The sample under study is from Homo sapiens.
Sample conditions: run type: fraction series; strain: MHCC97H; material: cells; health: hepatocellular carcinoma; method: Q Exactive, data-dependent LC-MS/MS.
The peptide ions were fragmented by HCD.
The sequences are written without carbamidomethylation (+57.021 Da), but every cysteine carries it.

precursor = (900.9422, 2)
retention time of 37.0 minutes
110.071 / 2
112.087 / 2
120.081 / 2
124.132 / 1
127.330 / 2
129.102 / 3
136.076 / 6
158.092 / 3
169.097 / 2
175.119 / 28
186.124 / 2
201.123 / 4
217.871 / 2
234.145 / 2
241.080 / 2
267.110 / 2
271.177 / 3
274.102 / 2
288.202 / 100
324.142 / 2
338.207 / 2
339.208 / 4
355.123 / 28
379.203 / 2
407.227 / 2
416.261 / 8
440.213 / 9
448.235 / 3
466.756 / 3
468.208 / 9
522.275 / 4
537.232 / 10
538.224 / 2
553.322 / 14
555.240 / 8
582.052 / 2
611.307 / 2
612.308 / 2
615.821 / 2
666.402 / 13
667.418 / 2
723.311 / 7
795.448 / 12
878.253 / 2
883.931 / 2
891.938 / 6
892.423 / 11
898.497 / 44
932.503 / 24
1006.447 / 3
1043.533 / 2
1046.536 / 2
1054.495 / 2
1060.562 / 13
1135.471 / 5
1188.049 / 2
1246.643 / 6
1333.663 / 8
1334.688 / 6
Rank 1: [Gln->pyro-Glu]-QENLSWQHELHQLR (confidence 99%)
Molecular formula: C79H117N25O24
Calculated monoisotopic mass: 1799.8703 Da
Explained intensity: 75%
Source protein: Golgin subfamily B member 1 (GOLGB1, Q14789)
Species: Homo sapiens
Neutral mass: 1799.870 Da
Peak annotations: immonium H (110.071) | immonium R-NH3 (112.087) | y1-NH3 (158.092) | y1 (175.119) | internal LS (201.123) | b2 (241.080) | internal HE (267.110) | y2-NH3 (271.177) | y2 (288.202) | b3 (355.123) | y3 (416.261) | a4 (440.213) | y7++ (466.756) | b4 (468.208) | y8-NH3++ (522.275) | b5-H2O (537.232) | y4 (553.322) | b5 (555.240) | y5 (666.402) | b6-H2O (723.311) | y6 (795.448) | parent-H2O++ (891.938) | parent-NH3++ (892.423) | y7 (932.503) | y8-NH3 (1043.533) | y8 (1060.562) | b9 (1135.471) | y9 (1246.643) | y10 (1333.663)